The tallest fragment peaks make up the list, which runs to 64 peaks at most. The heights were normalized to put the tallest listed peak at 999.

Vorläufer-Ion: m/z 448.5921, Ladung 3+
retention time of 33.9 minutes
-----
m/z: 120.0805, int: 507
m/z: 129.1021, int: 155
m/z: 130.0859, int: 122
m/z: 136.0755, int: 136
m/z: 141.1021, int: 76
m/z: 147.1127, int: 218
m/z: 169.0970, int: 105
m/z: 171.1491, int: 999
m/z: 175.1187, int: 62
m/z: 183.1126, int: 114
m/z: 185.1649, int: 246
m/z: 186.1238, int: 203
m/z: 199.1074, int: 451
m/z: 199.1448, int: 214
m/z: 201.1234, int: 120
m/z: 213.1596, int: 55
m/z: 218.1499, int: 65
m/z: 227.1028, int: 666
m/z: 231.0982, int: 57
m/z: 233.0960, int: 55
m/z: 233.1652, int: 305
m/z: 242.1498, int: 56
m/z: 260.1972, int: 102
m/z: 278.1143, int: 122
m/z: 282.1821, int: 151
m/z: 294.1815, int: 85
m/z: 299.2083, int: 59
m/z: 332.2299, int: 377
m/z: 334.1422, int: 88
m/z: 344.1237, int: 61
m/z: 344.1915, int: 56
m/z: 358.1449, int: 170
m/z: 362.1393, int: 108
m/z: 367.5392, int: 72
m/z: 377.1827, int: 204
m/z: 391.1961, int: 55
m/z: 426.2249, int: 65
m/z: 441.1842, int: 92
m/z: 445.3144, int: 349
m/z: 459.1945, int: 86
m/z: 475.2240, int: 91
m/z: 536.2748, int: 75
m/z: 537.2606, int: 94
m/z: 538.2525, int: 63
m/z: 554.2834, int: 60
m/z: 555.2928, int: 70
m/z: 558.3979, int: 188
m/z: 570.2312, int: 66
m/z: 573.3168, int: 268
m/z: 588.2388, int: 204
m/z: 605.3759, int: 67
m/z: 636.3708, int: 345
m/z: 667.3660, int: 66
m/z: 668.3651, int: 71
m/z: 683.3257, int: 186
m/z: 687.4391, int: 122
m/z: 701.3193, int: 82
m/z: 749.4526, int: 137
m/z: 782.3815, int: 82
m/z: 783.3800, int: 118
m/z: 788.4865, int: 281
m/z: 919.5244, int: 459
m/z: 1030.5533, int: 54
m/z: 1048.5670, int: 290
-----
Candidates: {"VVPEMTEILK(+57.02)K": 0.90}
PTMs: carbamidomethylation on K10
Calculated monoisotopic mass: 1342.7530 Da
Explained intensity: 43%
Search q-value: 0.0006
From protein: Electron transfer flavoprotein subunit alpha, mitochondrial (Etfa, Q99LC5)
Taxon: Mus musculus
Neutral mass: 1342.754 Da
Stretches of unproven order: none
Fragment annotation:
129.1021 → y1-H2O
130.0859 → y1-NH3
147.1127 → y1
171.1491 → a2
199.1448 → b2
332.2299 → y2
358.1449 → int. PEM
362.1393 → int. EMT
445.3144 → y3
459.1945 → int. PEMT
475.2240 → int. MTEI
558.3979 → y4
573.3168 → y9^2
687.4391 → y5
701.3193 → int. PEMTEI
788.4865 → y6
919.5244 → y7
1030.5533 → y8-H2O
1048.5670 → y8

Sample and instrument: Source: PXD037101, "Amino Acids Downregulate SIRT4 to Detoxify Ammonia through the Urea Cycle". Source organism: Mus musculus. Recorded for this sample: material: liver; extract: carbamyl-lysine peptide immunoenrichment. The sample was digested using trypsin. Recorded with HCD fragmentation (instrument: Orbitrap Fusion Lumos).